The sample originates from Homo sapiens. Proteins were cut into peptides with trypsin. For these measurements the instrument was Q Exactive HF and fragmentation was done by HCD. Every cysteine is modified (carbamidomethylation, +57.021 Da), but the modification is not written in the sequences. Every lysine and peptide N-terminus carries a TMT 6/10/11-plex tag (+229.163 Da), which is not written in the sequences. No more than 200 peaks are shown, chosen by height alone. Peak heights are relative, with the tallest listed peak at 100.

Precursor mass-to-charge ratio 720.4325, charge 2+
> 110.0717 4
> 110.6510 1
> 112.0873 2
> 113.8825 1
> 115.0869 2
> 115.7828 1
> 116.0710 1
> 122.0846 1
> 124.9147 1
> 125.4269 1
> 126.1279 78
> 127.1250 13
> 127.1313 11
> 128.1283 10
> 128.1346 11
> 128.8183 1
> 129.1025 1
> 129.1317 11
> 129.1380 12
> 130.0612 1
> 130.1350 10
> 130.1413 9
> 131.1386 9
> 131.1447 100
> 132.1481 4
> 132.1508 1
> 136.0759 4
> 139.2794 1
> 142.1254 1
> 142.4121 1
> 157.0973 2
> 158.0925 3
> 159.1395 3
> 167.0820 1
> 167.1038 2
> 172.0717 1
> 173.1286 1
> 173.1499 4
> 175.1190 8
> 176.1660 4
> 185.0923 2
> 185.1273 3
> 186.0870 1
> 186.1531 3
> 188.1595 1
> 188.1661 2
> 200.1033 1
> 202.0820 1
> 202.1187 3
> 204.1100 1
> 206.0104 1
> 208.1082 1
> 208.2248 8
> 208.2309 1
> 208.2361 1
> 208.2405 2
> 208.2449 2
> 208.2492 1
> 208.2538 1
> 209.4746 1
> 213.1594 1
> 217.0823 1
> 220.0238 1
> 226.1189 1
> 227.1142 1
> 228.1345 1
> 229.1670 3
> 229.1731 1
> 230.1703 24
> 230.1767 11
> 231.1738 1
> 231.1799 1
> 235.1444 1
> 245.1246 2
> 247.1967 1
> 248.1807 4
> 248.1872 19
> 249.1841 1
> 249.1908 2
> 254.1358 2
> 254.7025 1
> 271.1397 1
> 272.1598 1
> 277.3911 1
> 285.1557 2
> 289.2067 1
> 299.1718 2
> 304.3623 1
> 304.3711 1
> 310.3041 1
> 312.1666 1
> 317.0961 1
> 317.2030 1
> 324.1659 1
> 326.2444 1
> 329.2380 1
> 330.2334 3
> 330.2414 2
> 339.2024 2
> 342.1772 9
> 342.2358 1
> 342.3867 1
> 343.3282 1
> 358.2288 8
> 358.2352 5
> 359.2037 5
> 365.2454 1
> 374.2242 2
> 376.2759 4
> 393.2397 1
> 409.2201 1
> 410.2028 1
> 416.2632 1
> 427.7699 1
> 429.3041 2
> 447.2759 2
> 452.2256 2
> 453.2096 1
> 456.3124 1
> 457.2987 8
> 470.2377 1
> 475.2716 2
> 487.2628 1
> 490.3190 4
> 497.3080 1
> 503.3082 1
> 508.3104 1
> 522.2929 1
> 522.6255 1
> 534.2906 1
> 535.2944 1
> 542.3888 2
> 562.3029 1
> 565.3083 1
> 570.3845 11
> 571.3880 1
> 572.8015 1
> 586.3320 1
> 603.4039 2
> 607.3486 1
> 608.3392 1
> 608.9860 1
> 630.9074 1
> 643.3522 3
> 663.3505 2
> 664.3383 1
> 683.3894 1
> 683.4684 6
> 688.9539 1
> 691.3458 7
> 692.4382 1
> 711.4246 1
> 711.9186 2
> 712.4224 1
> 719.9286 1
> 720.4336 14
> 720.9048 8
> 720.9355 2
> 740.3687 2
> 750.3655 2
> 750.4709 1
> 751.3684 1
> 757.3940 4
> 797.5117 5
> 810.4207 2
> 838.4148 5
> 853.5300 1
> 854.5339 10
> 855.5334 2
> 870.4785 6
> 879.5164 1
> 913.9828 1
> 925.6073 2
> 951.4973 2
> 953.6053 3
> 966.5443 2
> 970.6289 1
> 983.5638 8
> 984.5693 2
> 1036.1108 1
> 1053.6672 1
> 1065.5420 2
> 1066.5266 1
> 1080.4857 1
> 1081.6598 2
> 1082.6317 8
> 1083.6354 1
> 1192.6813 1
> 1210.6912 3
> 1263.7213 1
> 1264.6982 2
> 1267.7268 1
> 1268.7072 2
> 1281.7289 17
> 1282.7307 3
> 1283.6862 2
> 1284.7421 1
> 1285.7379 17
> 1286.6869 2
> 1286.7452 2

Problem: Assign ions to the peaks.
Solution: 112.0873 imm(R-NH3) | 126.1279 tag reporter | 127.1250 tag reporter | 127.1313 tag reporter | 128.1283 tag reporter | 128.1346 tag reporter | 129.1317 tag reporter | 129.1380 tag reporter | 130.1350 tag reporter | 130.1413 tag reporter | 131.1386 tag reporter | 131.1447 tag reporter | 132.1481 tag reporter iso1 | 158.0925 y_1-NH3 | 175.1190 y_1 | 230.1703 tag ion | 231.1738 tag ion iso1 | 245.1246 y_2-NH3 | 271.1397 internal NGV | 285.1557 y_5-NH3++ | 326.2444 internal VLL | 330.2334 a_1 | 342.1772 y_3-NH3 | 358.2288 b_1 | 359.2037 y_3 | 429.3041 a_2 | 457.2987 b_2 | 470.2377 y_4-NH3 | 487.2628 y_4 | 542.3888 a_3 | 570.3845 b_3 | 571.3880 b_3 iso1 | 586.3320 y_5 | 643.3522 y_6 | 683.4684 b_4 | 711.4246 parent-H2O++ | 711.9186 parent-NH3++ | 712.4224 parent-NH3++ iso1 | 720.4336 parent++ | 720.9355 parent++ iso1 | 740.3687 y_7-NH3 | 757.3940 y_7 | 797.5117 b_5 | 854.5339 b_6 | 855.5334 b_6 iso1 | 870.4785 y_8 | 925.6073 a_7 | 953.6053 b_7 | 966.5443 y_9-NH3 | 983.5638 y_9 | 984.5693 y_9 iso1 | 1053.6672 a_8 | 1081.6598 b_8 | 1082.6317 y_10 | 1083.6354 y_10 iso1

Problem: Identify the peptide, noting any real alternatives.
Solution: QVLLNGVQPSR
Estimated confidence: almost certain
Next best: none close
Further peaks fit a co-eluting peptide: SGTSEFLNK/2 at m/z 720.91, with 374.2242 b_2 | 376.2759 y_1 | 475.2716 b_3 | 490.3190 y_2 | 562.3029 b_4 | 603.4039 y_3 | 691.3458 b_5 | 750.4709 y_4 | 838.4148 b_6 | 879.5164 y_5 | 951.4973 b_7 | 1065.5420 b_8